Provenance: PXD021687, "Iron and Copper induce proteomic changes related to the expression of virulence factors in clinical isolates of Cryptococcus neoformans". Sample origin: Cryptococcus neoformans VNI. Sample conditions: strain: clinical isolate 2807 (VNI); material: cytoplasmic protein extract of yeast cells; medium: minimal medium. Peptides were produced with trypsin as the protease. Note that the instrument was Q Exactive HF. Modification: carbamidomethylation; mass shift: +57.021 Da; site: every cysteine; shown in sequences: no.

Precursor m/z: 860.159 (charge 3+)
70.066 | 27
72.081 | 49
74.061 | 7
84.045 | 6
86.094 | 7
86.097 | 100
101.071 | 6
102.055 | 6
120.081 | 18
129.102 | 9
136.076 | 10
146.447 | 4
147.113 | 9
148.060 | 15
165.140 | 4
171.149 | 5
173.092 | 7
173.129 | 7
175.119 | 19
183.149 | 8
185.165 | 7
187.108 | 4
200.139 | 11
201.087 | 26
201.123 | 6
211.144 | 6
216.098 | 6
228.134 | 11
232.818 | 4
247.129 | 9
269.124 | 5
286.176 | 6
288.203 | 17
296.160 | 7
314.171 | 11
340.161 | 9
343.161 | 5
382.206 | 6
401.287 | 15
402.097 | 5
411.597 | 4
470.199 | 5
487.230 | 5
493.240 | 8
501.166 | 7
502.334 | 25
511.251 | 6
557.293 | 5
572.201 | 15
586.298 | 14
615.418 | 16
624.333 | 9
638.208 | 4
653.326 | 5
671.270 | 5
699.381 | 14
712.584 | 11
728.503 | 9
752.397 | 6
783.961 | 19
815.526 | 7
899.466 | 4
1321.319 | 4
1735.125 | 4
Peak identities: 175.119 -> y1 +R, 288.203 -> y2 +I, 401.287 -> y3 +I, 502.334 -> y4 +T, 615.418 -> y5 +L, 728.503 -> y6 +L, 815.526 -> y7 +S, 783.961 -> y14 2+, 201.087 -> b2 +AE, 314.171 -> b3 +L, 653.326 -> b7, 899.466 -> b9 +FV, 296.160 -> b3-H2O, 173.092 -> a2, 286.176 -> a3, 173.129 -> SL-CO internal, 183.149 -> LP-CO internal, 201.123 -> SL internal, 211.144 -> LP internal, 216.098 -> SQ internal, 269.124 -> PGN internal, 340.161 -> PGNA internal, 382.206 -> LPGN internal, 487.230 -> PGNAF internal, 511.251 -> PPTSQ internal, 586.298 -> PGNAFV internal, 624.333 -> PPTSQL internal, 70.066 -> immonium P, 72.081 -> immonium V, 74.061 -> immonium T, 84.045 -> immonium E-H2O, 86.097 -> immonium L/I, 101.071 -> immonium Q, 102.055 -> immonium E, 120.081 -> immonium F
Ranking:
1) AELPGNAFVLPPTSQLQSLLTIIR (confident)
Calculated monoisotopic mass: 2577.4530 Da
Share of listed intensity explained: 70%
Bonds covered: 12 of 23
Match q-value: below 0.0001
Species: Cryptococcus neoformans
Neutral mass: 2577.455 Da
Residues the ladder does not order: A1-E2, P4-A7, F8-V9, P11-Q17